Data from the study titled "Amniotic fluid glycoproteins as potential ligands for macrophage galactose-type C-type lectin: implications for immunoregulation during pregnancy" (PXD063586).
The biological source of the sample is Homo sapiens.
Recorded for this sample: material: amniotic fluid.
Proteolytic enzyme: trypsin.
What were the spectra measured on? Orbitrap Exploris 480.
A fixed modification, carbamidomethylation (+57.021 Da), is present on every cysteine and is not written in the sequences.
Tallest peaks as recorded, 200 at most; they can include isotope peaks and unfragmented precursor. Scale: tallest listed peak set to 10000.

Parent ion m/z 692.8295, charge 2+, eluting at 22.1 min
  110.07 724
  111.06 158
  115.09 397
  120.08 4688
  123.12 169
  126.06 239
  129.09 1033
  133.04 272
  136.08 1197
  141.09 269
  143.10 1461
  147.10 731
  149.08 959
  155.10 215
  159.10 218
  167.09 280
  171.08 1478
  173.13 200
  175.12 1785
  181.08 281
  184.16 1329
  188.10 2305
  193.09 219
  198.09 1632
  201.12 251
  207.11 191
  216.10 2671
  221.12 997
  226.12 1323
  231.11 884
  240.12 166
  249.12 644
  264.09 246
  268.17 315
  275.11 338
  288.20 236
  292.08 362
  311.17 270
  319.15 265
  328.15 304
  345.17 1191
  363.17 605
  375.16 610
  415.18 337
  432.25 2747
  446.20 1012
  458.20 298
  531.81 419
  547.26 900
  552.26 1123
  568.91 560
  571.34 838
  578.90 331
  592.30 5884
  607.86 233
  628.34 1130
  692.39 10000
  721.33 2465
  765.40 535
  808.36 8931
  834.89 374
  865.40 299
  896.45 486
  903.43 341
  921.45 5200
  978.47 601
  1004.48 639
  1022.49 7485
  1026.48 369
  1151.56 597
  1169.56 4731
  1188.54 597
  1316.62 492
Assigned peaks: nothing assigned
Leading candidate: no confident match
Measured neutral mass: 1383.644 Da